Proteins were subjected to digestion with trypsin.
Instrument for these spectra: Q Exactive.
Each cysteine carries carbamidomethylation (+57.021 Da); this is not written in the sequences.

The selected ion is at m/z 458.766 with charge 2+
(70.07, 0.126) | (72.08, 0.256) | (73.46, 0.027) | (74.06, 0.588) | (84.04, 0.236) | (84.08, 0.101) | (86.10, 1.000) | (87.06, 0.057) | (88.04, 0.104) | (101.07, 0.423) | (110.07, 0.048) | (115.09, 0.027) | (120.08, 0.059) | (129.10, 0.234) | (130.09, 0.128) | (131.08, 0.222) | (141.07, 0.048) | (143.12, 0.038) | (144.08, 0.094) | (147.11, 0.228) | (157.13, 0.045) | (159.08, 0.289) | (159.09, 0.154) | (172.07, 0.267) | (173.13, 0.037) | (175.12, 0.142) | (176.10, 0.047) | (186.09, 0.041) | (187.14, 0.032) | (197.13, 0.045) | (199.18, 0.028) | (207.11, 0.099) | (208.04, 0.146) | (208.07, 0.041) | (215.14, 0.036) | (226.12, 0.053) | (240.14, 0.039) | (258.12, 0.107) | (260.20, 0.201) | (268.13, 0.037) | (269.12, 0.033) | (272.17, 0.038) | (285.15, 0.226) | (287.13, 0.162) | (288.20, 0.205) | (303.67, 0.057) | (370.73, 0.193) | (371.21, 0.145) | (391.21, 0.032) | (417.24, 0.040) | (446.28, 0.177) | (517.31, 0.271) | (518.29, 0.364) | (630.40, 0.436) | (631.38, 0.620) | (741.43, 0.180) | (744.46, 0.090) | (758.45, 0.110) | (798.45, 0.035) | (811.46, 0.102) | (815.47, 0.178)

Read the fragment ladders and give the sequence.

For the precursor at m/z 458.766 in charge state 2+, the neutral mass is 915.517 Da.

Take water plus a proton (19.018) as the start and read the y series from the C-terminus:
y1 147.11: +128.09 = K
y2 260.20: +113.09 = L/I
y3 446.28: +186.08 = W
y4 517.31: +71.03 = A
y5 630.40: +113.09 = L/I
y6 758.45: +128.05 = Q
y7 815.47: +57.02 = G
Step from the last y ion to MH+: 101.05 = T

Stepping through the b ions from the N-terminus, beginning from a proton (1.007):
b2 159.08: +158.07 = possibly A + S, or G + T
b3 287.13: +128.05 = Q

The matching sequence is TGQLAWLK, which has a calculated mass of 915.518 Da. These steps cannot tell L from I.

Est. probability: 99%
Identified fragments:
74.06 a1
84.04 Q-NH3 immonium
84.08 K-NH3 immonium
86.10 L/I immonium
101.07 Q immonium
129.10 y1-H2O
130.09 y1-NH3
131.08 a2
141.07 b2-H2O
147.11 y1
159.08 b2
159.09 W immonium
186.09 int. GQ
258.12 int. AW
260.20 y2
269.12 b3-H2O
287.13 b3
371.21 int. LAW
446.28 y3
517.31 y4
630.40 y5
741.43 y6-NH3
758.45 y6
798.45 y7-NH3
815.47 y7
Further peaks fit a co-eluting peptide: NGLLTELR, 2+, precursor 458.27. Ions: b2 172.07, y1 175.12, b3 285.15, y2 288.20, y3 417.24, y4 518.29, y5 631.38, y6 744.46